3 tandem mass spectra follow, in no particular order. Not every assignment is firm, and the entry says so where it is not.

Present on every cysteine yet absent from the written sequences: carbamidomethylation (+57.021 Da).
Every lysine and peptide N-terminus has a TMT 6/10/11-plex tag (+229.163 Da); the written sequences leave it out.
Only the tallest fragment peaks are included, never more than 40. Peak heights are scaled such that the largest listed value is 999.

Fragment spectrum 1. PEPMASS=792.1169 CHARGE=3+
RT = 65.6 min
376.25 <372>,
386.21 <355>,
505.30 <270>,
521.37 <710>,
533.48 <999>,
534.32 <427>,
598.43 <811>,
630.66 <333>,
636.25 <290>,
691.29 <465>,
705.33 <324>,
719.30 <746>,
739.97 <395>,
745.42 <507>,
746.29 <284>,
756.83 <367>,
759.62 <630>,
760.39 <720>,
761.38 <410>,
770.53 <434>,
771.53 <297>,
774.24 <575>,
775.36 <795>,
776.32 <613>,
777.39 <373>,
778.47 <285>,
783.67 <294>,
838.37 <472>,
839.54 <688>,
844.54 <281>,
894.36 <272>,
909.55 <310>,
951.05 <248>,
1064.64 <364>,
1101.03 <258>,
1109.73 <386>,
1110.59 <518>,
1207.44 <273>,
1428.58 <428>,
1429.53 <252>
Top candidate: RSDLHLILMSATVDSEK via the M+1 peak - 40%
Identified fragments: 376.25 [y1 +K] | 505.30 [y2 +E] | 533.48 [y8^2+] | 951.05 [y15^2+] | 386.21 [b1 +R] | 838.37 [b5] | 1064.64 [b7 +LI]

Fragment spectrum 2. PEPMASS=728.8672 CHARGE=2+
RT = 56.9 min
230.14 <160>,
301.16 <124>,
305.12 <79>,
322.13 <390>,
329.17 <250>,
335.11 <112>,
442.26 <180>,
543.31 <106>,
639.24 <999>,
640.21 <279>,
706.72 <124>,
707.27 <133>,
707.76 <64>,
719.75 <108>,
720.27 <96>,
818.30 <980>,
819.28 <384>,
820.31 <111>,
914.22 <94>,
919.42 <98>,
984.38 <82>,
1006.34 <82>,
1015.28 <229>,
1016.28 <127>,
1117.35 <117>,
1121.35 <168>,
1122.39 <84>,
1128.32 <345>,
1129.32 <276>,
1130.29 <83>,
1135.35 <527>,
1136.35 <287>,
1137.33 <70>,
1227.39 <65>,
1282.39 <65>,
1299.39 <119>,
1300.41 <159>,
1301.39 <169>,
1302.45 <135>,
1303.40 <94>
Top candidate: none found

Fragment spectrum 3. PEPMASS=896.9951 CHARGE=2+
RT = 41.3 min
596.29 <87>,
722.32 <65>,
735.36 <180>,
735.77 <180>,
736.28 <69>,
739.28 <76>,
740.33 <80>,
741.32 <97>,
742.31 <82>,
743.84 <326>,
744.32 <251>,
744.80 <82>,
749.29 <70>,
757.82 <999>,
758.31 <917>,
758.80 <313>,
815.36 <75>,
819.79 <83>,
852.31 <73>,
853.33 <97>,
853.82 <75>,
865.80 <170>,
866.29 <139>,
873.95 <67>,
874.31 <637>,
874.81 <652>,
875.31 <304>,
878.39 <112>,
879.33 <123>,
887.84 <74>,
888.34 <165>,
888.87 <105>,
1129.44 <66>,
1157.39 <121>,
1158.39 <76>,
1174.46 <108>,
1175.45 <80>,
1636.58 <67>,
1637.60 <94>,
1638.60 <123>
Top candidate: unidentified

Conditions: Species listed for the study: Homo sapiens and Bos taurus. Cleaved with trypsin. Spectra from Orbitrap Fusion Lumos, fragmentation method CID. The fragment scans are low resolution (about ±0.5 m/z).